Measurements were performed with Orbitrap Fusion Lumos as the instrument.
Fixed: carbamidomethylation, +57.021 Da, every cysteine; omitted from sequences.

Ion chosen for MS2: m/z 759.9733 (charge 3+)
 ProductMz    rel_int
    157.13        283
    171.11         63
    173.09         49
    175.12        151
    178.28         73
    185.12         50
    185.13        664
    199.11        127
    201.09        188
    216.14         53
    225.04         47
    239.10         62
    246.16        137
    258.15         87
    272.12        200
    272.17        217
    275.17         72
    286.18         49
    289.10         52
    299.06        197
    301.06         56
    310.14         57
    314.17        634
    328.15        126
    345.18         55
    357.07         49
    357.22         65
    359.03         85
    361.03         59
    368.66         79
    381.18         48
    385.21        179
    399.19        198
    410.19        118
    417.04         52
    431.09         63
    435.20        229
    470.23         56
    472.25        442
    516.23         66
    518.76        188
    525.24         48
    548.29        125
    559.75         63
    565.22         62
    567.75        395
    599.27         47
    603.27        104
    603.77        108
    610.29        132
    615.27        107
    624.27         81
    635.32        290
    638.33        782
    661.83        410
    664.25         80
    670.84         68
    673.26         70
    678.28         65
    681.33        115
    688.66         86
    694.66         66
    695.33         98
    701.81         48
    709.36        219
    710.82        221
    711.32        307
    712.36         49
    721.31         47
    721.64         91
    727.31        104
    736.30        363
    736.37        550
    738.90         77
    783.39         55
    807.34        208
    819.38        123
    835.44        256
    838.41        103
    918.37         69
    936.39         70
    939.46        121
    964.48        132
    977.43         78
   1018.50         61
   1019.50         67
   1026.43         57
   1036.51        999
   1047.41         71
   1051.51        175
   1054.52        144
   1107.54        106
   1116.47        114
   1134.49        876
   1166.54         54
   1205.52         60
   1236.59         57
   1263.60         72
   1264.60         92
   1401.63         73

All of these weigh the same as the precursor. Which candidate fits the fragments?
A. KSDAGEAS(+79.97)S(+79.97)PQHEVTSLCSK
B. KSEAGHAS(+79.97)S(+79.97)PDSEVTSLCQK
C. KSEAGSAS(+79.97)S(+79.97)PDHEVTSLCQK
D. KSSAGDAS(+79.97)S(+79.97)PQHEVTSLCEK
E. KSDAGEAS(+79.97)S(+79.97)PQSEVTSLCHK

B; KSEAGHAS(+79.97)S(+79.97)PDSEVTSLCQK. Match counts for b and y ions: 2 for A, 15 for B, 10 for C, 1 for D and 1 for E.

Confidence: 0.99
Peak identities: 173.09 = b3++, 199.11 = b2-NH3, 216.14 = b2, 258.15 = y2-NH3, 275.17 = y2, 328.15 = b3-NH3, 345.18 = b3, 399.19 = b4-NH3, 435.20 = y3, 548.29 = y4, 565.22 = b11-H3PO4++, 610.29 = b6, 635.32 = y5, 673.26 = b13-H3PO4++, 681.33 = b7, 727.31 = precursor-H3PO4+++, 736.37 = y6, 835.44 = y7, 964.48 = y8, 1026.43 = y19-H3PO4++, 1051.51 = y9, 1166.54 = y10, 1263.60 = y11, 1264.60 = y11 iso1